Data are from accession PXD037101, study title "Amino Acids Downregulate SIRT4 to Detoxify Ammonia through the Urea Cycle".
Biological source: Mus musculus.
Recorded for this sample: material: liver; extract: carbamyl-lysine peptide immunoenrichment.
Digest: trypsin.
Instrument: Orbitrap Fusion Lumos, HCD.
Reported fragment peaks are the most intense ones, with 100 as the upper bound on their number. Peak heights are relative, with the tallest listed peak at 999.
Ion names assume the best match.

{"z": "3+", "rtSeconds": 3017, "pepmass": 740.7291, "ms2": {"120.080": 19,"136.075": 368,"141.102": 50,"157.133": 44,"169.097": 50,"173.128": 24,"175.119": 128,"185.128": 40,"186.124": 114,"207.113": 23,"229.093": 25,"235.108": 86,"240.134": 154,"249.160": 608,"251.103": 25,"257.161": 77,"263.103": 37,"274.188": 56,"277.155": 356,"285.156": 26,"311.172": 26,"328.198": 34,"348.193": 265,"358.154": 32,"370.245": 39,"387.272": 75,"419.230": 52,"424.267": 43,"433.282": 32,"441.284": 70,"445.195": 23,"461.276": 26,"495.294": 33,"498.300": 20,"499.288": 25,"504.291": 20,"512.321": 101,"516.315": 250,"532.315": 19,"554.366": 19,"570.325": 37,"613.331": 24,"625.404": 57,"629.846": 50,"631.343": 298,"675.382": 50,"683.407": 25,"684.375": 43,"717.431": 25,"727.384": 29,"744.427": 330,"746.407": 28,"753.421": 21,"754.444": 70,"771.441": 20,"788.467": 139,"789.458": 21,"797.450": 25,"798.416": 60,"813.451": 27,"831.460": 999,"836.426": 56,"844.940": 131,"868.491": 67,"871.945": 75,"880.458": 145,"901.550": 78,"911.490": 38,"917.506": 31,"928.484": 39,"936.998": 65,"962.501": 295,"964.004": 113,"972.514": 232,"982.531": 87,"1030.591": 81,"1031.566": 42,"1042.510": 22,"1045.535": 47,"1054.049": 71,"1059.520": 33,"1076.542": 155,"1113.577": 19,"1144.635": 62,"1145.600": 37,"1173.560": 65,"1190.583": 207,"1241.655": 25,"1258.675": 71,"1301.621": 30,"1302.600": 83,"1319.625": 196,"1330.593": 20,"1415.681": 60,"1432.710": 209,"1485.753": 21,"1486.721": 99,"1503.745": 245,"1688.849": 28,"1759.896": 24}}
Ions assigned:
mz,ion
136.075,immonium Y
157.133,int. AI-CO
175.119,y1
185.128,int. AI
207.113,int. YA-CO
229.093,int. NN
235.108,int. YA
249.160,a2
257.161,y2-NH3
274.188,y2
277.155,b2
328.198,int. AK[Carbamidomethyl]A
348.193,b3
370.245,y3-NH3
387.272,y3
419.230,int. YAIA
433.282,a4
441.284,int. AIAK[Carbamidomethyl]
445.195,int. SLDE
461.276,b4
498.300,y4-H2O
499.288,y4-NH3
516.315,y4
532.315,b5
613.331,y5-H2O
629.846,b11^2
631.343,y5
717.431,b6
744.427,y6
771.441,b7-NH3
788.467,b7
813.451,y7-H2O
831.460,y7
836.426,y14-NH3^2
844.940,y14^2
871.945,y15-NH3^2
880.458,y15^2
901.550,b8
928.484,y16-NH3^2
936.998,y16^2
962.501,y8
964.004,y17-NH3^2
972.514,y17^2
1030.591,b9
1045.535,y18-NH3^2
1054.049,y18^2
1059.520,y9-NH3
1076.542,y9
1144.635,b10
1173.560,y10-NH3
1190.583,y10
1241.655,b11-NH3
1258.675,b11
1301.621,y11-H2O
1302.600,y11-NH3
1319.625,y11
1415.681,y12-NH3
1432.710,y12
1485.753,y13-H2O
1486.721,y13-NH3
1503.745,y13
1688.849,y14
1759.896,y15
Proposed sequence: IYAIAK[Carbamidomethyl]ALENNMSLDEIVR, 90%
Error: +1.6 ppm
Cleavages seen: 18 of 18
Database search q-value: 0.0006
Source protein: Carbamoyl-phosphate synthase [ammonia], mitochondrial (Cps1, Q8C196)
Residues: 851-869
Measured neutral mass: 2219.165 Da
Residues whose order the peaks leave open: none